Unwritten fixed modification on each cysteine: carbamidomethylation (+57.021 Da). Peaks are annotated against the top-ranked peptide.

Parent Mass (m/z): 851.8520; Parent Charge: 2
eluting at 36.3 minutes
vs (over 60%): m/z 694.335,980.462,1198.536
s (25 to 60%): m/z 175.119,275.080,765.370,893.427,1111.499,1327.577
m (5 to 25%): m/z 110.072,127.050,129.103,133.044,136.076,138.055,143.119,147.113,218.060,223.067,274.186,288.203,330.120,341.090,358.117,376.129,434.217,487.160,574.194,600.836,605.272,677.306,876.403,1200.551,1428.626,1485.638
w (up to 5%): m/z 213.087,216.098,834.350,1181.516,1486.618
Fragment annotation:
- 175.119: y1+ +R
- 274.186: y2+ +V
- 434.217: y3+ +C
- 694.335: y5+ +PY
- 765.370: y6+ +A
- 893.427: y7+ +Q
- 980.462: y8+ +S
- 1111.499: y9+ +M
- 1198.536: y10+ +S
- 1327.577: y11+ +E
- 1428.626: y12+ +T
- 1485.638: y13+ +G
- 218.060: b2+ +CG
- 275.080: b3+ +G
- 376.129: b4+ +T
- 677.306: y5-NH3+
- 876.403: y7-NH3+
- 1181.516: y10-NH3+
- 358.117: b4-H2O+
- 487.160: b5-H2O+
- 574.194: b6-H2O+
- 133.044: a1+
- 216.098: SQ internal
- 136.076: immonium Y
Leading candidate: CGGTESMSQAPYCVR, probability 99%
Mods: only the fixed ones
Calculated mass: 1701.6909 Da
Precursor error: -0.9 ppm
Matched intensity: 80%
From protein: 3-ketoacyl-CoA thiolase, mitochondrial (ACAA2, P42765)
Taxon: Homo sapiens
Precursor neutral mass: 1701.689 Da

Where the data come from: Sample species: Homo sapiens. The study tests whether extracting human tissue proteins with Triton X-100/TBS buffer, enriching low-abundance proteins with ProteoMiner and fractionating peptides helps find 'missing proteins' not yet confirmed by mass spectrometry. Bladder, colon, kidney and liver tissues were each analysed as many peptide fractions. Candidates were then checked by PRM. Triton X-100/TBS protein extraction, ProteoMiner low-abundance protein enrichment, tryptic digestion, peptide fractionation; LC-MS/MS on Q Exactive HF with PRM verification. Sample details: material: liver tissue; method: LC-MS/MS, Q Exactive HF. These are HCD spectra.